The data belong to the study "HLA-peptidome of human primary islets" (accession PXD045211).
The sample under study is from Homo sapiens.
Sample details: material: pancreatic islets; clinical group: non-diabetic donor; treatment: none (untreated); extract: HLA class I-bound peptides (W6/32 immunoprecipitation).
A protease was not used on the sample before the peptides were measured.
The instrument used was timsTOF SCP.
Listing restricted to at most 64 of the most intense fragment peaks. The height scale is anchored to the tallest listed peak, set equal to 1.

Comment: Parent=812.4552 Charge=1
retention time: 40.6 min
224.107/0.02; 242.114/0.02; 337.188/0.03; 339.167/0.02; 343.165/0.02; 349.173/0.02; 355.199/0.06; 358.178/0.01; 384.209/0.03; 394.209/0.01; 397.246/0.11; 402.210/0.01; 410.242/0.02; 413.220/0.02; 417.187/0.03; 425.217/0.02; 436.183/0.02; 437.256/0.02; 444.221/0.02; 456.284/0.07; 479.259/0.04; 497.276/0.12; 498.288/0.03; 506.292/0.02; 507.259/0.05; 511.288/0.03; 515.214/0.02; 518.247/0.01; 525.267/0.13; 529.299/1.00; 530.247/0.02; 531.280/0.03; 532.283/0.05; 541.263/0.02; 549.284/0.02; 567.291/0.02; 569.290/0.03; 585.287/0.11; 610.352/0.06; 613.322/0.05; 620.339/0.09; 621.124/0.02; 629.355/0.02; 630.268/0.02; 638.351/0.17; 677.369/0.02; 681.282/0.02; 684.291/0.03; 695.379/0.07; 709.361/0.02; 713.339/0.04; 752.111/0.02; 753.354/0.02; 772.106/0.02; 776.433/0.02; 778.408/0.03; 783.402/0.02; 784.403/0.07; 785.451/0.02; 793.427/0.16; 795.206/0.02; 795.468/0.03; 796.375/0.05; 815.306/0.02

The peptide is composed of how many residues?
It has 9 residues.

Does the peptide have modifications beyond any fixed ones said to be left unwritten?
No, none to report.

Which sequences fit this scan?
1. SPVPGSIGV (0.99)

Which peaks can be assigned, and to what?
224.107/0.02 internal PGS-H2O; 242.114/0.02 internal PGS; 337.188/0.03 ?; 339.167/0.02 ?; 343.165/0.02 ?; 349.173/0.02 ?; 355.199/0.06 internal PGSI; 358.178/0.01 ?; 384.209/0.03 ?; 394.209/0.01 ?; 397.246/0.11 ?; 402.210/0.01 ?; 410.242/0.02 ?; 413.220/0.02 ?; 417.187/0.03 ?; 425.217/0.02 ?; 436.183/0.02 ?; 437.256/0.02 ?; 444.221/0.02 ?; 456.284/0.07 ?; 479.259/0.04 ?; 497.276/0.12 a6; 498.288/0.03 a6 isotope; 506.292/0.02 ?; 507.259/0.05 b6-H2O; 511.288/0.03 y6-H2O; 515.214/0.02 ?; 518.247/0.01 ?; 525.267/0.13 b6; 529.299/1.00 y6; 530.247/0.02 ?; 531.280/0.03 ?; 532.283/0.05 ?; 541.263/0.02 ?; 549.284/0.02 ?; 567.291/0.02 ?; 569.290/0.03 ?; 585.287/0.11 ?; 610.352/0.06 y7-H2O; 613.322/0.05 ?; 620.339/0.09 b7-H2O; 621.124/0.02 ?; 629.355/0.02 ?; 630.268/0.02 ?; 638.351/0.17 b7; 677.369/0.02 b8-H2O; 681.282/0.02 ?; 684.291/0.03 ?; 695.379/0.07 b8; 709.361/0.02 ?; 713.339/0.04 ?; 752.111/0.02 ?; 753.354/0.02 ?; 772.106/0.02 ?; 776.433/0.02 ?; 778.408/0.03 ?; 783.402/0.02 ?; 784.403/0.07 ?; 785.451/0.02 ?; 793.427/0.16 ?; 795.206/0.02 ?; 795.468/0.03 ?; 796.375/0.05 ?; 815.306/0.02 ?

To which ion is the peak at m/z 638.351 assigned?
Identity of m/z 638.351: b7 - the first 7 residues (SPVPGSI), charge 1+.

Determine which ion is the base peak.
You are looking at y6 at m/z 529.299, which corresponds to the last 6 residues (PGSIGV), charge 1+.

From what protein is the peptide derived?
Pumilio homolog 1 (PUM1, Q14671), residues 63 to 71.

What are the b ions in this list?
b6, b7 and b8.